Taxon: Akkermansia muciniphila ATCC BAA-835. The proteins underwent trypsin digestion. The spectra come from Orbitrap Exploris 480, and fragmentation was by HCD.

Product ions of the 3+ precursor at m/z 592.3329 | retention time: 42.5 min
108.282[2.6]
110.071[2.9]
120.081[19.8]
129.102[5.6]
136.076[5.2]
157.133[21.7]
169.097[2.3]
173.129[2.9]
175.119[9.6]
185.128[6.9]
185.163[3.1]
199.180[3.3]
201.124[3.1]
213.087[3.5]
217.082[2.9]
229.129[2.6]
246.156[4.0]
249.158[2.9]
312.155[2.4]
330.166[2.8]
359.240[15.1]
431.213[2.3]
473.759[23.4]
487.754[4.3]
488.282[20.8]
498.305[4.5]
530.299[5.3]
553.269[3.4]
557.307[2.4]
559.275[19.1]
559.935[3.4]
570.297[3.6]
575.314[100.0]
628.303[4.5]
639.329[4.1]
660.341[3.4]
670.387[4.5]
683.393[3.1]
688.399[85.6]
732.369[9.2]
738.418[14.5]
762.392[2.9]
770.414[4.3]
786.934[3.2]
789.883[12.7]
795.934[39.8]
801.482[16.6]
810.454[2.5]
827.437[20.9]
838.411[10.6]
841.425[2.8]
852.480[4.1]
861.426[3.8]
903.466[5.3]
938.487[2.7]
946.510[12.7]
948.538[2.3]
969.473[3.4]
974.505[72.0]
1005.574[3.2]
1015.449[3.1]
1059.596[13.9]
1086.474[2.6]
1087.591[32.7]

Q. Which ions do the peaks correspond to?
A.
175.119  y1 +R
246.156  y2 +A
359.240  y3 +I
488.282  y4 +E
575.314  y5 +S
688.399  y6 +L
801.482  y7 +I
1005.574  y9 +GF
738.418  y13 2+
795.934  y14 2+ +D
852.480  y15 2+ +L
185.128  b2 +AL
570.297  b5 +DNR
770.414  b7 +LS
827.437  b8 +G
974.505  b9 +F
487.754  b9 2+
1087.591  b10 +I
229.129  y2-NH3
557.307  y5-H2O
670.387  y6-H2O
786.934  y14-H2O 2+
553.269  b5-NH3
157.133  a2
946.510  a9
1059.596  a10
173.129  int LS-CO
201.124  int LS
217.082  int SE
312.155  int LSE-H2O
330.166  int LSE
120.081  imm. F

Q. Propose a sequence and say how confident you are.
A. ALDNRLSGFILSEIAR - very strong

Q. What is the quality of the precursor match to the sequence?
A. Theoretical m/z = 592.3319, thus error = +1.8 ppm.

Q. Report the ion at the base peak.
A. The peak at m/z 575.314 is assigned to y5, which represents the last 5 residues (SEIAR), charge 1+.